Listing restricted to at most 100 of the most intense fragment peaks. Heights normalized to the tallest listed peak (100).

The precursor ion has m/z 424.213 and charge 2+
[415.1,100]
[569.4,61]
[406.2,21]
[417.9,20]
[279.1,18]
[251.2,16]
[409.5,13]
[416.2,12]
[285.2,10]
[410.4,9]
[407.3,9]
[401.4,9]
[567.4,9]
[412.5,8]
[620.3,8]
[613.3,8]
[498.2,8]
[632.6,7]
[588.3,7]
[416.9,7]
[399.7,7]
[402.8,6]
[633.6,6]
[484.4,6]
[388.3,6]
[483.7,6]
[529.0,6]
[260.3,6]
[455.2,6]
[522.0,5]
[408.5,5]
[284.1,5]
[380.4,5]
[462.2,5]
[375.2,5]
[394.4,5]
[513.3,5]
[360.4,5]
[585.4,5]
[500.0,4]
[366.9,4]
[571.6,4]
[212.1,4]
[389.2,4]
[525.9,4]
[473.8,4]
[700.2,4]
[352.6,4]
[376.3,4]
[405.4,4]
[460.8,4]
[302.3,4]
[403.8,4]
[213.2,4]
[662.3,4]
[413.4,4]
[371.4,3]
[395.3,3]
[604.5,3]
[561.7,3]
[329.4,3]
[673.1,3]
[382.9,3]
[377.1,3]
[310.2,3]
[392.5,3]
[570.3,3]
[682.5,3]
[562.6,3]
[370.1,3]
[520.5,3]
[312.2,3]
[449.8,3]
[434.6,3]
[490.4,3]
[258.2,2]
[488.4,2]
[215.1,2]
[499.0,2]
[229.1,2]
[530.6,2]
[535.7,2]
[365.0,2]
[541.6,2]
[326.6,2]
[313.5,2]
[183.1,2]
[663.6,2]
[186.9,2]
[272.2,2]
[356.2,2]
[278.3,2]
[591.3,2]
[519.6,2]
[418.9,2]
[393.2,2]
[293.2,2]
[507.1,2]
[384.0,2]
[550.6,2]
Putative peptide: DYPPDIK
Conf.: 0.80
Not ruled out: -
Explained peaks: 260.3 y2; 375.2 y3; 569.4 y5; 285.2 y5 2+; 279.1 b2; 588.3 b5; 251.2 a2; 415.1 precursor-H2O 2+

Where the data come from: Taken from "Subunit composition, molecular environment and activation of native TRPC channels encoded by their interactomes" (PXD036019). The study covers Mus musculus and Rattus norvegicus. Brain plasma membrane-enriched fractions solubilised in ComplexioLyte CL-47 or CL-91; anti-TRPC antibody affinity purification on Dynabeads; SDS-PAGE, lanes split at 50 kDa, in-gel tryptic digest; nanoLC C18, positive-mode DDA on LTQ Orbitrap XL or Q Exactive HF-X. Recorded for this sample: material: brain plasma membrane-enriched fraction; extract: solubilised in ComplexioLyte CL-91. Cleaved with trypsin. Precursor fragmentation: CID. Fragment tolerance: 0.5 m/z.